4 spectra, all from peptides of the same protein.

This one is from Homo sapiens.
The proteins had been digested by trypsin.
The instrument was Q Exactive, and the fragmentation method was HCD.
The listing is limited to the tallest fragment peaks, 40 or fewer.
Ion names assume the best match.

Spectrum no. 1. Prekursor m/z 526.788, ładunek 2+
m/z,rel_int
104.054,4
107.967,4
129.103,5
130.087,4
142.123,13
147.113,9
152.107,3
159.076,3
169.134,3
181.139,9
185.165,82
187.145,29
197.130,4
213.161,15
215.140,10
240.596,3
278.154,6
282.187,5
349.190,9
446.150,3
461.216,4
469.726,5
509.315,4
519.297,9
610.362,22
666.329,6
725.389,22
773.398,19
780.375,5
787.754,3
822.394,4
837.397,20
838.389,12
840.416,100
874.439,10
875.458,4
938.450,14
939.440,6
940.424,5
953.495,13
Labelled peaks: [(181.139, "y1"), (185.165, "a2"), (187.145, "IT-CO internal"), (197.130, "IT-H2O internal"), (213.161, "b2"), (215.140, "IT internal"), (282.187, "y2"), (446.150, "DDTN internal"), (509.315, "y4"), (610.362, "y5"), (725.389, "y6"), (840.416, "y7"), (953.495, "y8")]
Top candidate: VIDDTNITR[+6.0201] - firm, 99%

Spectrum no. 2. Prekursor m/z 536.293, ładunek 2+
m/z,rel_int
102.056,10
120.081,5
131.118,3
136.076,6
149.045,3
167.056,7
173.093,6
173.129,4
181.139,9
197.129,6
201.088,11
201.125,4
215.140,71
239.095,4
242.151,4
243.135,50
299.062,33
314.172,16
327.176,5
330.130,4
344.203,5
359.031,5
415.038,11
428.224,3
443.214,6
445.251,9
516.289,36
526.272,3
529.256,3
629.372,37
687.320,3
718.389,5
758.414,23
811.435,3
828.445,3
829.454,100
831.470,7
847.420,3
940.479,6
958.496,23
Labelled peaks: [(102.056, "imm. E"), (136.076, "imm. Y"), (173.093, "AT internal"), (181.139, "y1"), (201.088, "EA internal"), (215.140, "a2"), (243.135, "b2"), (314.172, "b3"), (327.176, "y2-NH3"), (330.130, "EAE internal"), (344.203, "y2"), (428.224, "y3-NH3"), (443.214, "b4"), (445.251, "y3"), (516.289, "y4"), (629.372, "y5"), (758.414, "y6"), (811.435, "y7-H2O"), (829.454, "y7"), (940.479, "y8-H2O"), (958.496, "y8")]
Top candidate: LEAEIATYR[+6.0201] - firm, 99%

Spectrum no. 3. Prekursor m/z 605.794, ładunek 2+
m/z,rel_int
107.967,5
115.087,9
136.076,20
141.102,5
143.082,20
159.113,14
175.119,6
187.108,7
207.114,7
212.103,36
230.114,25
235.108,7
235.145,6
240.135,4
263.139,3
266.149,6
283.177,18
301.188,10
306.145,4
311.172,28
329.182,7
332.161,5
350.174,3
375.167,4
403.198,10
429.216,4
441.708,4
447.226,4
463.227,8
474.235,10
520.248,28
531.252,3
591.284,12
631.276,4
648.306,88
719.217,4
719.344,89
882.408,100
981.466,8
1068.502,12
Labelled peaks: [(115.087, "a2"), (136.076, "imm. Y"), (143.082, "b2"), (159.113, "SV-CO internal"), (175.119, "y1"), (187.108, "SV internal"), (207.114, "YA-CO internal"), (212.103, "b3-H2O"), (230.114, "b3"), (235.108, "YA internal"), (235.145, "VY-CO internal"), (263.139, "VY internal"), (301.188, "a4"), (311.172, "b4-H2O"), (329.182, "b4"), (332.161, "SVY-H2O internal"), (350.174, "SVY internal"), (441.708, "y10++"), (463.227, "y5"), (474.235, "b5-H2O"), (520.248, "y6"), (591.284, "y7"), (631.276, "y8-NH3"), (648.306, "y8"), (719.344, "y9"), (882.408, "y10"), (1068.502, "y12")]
Top candidate: AASVYAGAGGSGSR - firm, 99%

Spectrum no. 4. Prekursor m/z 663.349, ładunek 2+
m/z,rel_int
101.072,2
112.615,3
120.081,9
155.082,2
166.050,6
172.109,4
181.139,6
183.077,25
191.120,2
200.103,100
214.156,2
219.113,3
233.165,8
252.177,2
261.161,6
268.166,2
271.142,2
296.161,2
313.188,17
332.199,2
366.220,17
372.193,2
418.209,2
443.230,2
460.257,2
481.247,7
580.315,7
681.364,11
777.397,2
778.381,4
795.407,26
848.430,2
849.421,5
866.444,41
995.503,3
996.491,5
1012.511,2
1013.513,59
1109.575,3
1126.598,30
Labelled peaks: [(101.072, "imm. Q"), (120.081, "imm. F"), (172.109, "a2"), (181.139, "y1"), (183.077, "b2-NH3"), (191.120, "FA-CO internal"), (200.103, "b2"), (219.113, "FA internal"), (233.165, "IF-CO internal"), (252.177, "y2"), (261.161, "IF internal"), (296.161, "b3-NH3"), (313.188, "b3"), (332.199, "IFA internal"), (366.220, "y3"), (443.230, "b4-NH3"), (460.257, "b4"), (481.247, "y4"), (580.315, "y5"), (681.364, "y6"), (777.397, "y7-H2O"), (778.381, "y7-NH3"), (795.407, "y7"), (848.430, "y8-H2O"), (849.421, "y8-NH3"), (866.444, "y8"), (995.503, "y9-H2O"), (996.491, "y9-NH3"), (1013.513, "y9"), (1109.575, "y10-NH3"), (1126.598, "y10")]
Top candidate: AQIFANTVDNAR[+6.0201] - firm, 99%

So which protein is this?
Keratin, type I cytoskeletal 18 (KRT18, P05783).

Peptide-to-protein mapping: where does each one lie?
AASVYAGAGGSGSR (32-45), AQIFANTVDNAR (138-149), VIDDTNITR (188-196), LEAEIATYR (373-381).

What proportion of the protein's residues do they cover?
They account for 44 of the protein's 430 residues (10%).